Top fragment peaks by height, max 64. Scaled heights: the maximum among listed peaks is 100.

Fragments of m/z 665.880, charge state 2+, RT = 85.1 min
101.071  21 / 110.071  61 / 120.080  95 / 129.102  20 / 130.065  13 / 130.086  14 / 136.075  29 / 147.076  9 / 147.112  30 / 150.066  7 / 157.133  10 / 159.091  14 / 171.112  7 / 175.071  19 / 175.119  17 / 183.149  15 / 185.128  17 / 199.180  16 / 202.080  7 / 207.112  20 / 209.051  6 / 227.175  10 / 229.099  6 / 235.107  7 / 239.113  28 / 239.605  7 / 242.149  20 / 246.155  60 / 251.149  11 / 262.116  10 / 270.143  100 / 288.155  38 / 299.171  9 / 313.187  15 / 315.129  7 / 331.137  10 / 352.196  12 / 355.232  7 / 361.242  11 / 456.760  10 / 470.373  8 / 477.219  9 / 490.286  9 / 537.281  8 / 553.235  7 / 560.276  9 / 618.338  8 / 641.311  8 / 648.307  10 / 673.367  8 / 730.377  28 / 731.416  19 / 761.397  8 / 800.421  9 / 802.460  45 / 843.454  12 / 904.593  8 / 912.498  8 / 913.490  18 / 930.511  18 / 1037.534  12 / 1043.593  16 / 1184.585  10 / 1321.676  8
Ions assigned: 147.112 y1 +K; 361.242 y3 +TI; 490.286 y4 +E; 618.338 y5 +Q; 731.416 y6 +L; 802.460 y7 +A; 930.511 y8 +Q; 1043.593 y9 +L; 175.071 b2 +SS; 288.155 b3 +L; 129.102 y1-H2O; 130.086 y1-NH3; 912.498 y8-H2O; 913.490 y8-NH3; 456.760 y8-H2O^2+; 270.143 b3-H2O; 147.076 a2; 313.187 internal LQA; 355.232 internal LLQ; 101.071 immonium Q
Possible identities:
1) SSLLQALQETIK	0.99
Modifications: none
Formula: C58H103N15O20
Calculated monoisotopic mass: 1329.7504 Da
Bonds covered: 9 of 11
Species: Nitrospira moscoviensis
Neutral mass: 1329.745 Da
Order taken from the database: T10-I11

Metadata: The sample comes from Nitrospira moscoviensis. Conditions of this sample: run type: fraction series; strain: M-1; genome: NZ_CP011801.1; material: cells; medium: NOB mineral salts medium with nitrite; setting: membrane bioreactor, steady state; extract: soluble protein fraction, high pH reversed-phase fractionated; fraction: high pH fraction 8. Digestion enzyme: trypsin. Instrument: Q Exactive.